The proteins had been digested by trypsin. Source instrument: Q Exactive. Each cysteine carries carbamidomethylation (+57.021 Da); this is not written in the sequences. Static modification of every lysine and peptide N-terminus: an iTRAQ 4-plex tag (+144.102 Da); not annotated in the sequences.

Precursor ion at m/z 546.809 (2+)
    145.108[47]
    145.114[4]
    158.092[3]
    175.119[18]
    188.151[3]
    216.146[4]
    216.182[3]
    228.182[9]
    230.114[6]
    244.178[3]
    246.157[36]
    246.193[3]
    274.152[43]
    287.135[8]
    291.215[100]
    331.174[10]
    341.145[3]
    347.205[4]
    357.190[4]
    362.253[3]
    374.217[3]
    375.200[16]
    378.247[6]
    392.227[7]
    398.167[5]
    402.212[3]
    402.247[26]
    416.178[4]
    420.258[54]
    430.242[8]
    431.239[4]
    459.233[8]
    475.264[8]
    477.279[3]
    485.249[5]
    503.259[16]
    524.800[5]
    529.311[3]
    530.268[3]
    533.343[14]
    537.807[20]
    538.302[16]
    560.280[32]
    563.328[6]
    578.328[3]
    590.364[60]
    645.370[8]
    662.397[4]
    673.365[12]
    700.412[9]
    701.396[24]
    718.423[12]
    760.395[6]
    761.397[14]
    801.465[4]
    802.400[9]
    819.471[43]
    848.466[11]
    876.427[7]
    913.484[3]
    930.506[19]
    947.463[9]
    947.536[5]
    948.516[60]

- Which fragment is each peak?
  291.215 y(1) | 420.258 y(2) | 533.343 y(3) | 590.364 y(4) | 718.423 y(5) | 819.471 y(6) | 274.152 b(1) | 375.200 b(2) | 503.259 b(3) | 560.280 b(4) | 673.365 b(5) | 802.400 b(6) | 402.247 y(2)-H2O | 700.412 y(5)-H2O | 701.396 y(5)-NH3 | 801.465 y(6)-H2O | 357.190 b(2)-H2O | 485.249 b(3)-H2O | 246.157 a(1) | 347.205 a(2) | 475.264 a(3) | 645.370 a(5) | 537.807 prec-H2O++ | 538.302 prec-NH3++ | 230.114 internal TQ | 287.135 internal TQG | 145.108 cleaved tag

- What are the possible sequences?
  ETQGIEK, 99%

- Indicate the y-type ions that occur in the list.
  y1, y2, y3, y4, y5 and y6.

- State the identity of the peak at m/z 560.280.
  The peak at m/z 560.280 is assigned to b(4), which represents the first 4 residues (ETQG), charge 1+.

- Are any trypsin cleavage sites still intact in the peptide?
  Zero.

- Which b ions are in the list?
  b1, b2, b3, b4, b5 and b6.